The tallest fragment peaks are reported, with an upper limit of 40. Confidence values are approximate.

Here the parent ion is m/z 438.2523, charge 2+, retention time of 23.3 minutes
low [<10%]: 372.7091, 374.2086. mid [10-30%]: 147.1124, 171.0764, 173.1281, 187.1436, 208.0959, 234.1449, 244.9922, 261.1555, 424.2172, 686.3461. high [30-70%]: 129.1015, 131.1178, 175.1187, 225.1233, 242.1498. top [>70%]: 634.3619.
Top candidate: LQPLYNK
Reliability: 98%
PTMs: none; Elemental formula: C41H66N10O11; Calculated monoisotopic mass: 874.4913 Da; Precursor error: -1.4 ppm; Matched intensity: 59%; Cleavages seen: 4 of 6; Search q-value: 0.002; Order not shown by the fragments: L1-Q2, P3-L4
Interpreted peaks:
y1 147.1124
y2 261.1555
y3 424.2172
y5 634.3619
b2 242.1498
y1-H2O 129.1015
b2-NH3 225.1233
internal PLY 374.2086

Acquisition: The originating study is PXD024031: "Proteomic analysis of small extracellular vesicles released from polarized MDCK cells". Sample organism: Canis lupus familiaris. Sample details: strain: MDCK; material: small extracellular vesicles (100,000 g pellet) from conditioned medium; medium: culture medium without fetal bovine serum. Proteolysis was carried out with trypsin. Instrument = Q Exactive.